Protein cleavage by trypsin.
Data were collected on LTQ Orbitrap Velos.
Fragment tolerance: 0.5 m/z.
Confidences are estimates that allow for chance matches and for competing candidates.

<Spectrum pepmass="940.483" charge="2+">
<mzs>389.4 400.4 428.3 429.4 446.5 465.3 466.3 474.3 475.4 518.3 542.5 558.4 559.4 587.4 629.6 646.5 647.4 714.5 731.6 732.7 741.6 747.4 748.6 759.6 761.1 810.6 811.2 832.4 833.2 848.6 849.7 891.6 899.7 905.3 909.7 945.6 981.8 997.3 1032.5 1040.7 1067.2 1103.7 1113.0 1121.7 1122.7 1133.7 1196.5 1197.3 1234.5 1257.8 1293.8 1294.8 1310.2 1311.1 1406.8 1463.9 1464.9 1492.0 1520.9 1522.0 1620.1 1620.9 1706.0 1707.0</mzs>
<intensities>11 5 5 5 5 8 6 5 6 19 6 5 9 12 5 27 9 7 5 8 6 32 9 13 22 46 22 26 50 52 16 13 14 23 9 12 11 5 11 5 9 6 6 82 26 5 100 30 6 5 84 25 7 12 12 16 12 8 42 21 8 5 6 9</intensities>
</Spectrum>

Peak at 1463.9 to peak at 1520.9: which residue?
The two peaks differ by 57.0; this matches glycine (G), residue mass 57.0.

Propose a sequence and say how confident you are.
{"LFVGGLD[Carbamidomethyl]WSTTQETLR": "90%"}

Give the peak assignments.
mz,ion
389.4,y3+
400.4,b4-NH3+
446.5,a5+
474.3,b5+
518.3,y4+
559.4,a6+
587.4,b6+
646.5,y5+
647.4,y5+ M+1
731.6,a7+
732.7,y12++
741.6,b7-H2O+
747.4,y6+
748.6,y6+ M+1
759.6,b7+
761.1,y13++
810.6,y14++
848.6,y7+
849.7,y7+ M+1
945.6,b8+
1032.5,b9+
1103.7,y9-H2O+
1121.7,y9+
1122.7,y9+ M+1
1133.7,b10+
1234.5,b11+
1293.8,y10+
1294.8,y10+ M+1
1406.8,y11+
1463.9,y12+
1464.9,y12+ M+1
1492.0,b13+
1520.9,y13+
1522.0,y13+ M+1
1620.1,y14+
1706.0,b15+

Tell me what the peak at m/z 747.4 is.
That's y6+ at m/z 747.4, in other words the last 6 residues (TQETLR), charge 1+.

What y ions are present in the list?
y3, y4, y5, y6, y7, y9, y10, y11, y12, y13 and y14.

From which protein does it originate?
DAZ-associated protein 1 (DAZAP1, Q96EP5), residues 12 to 27.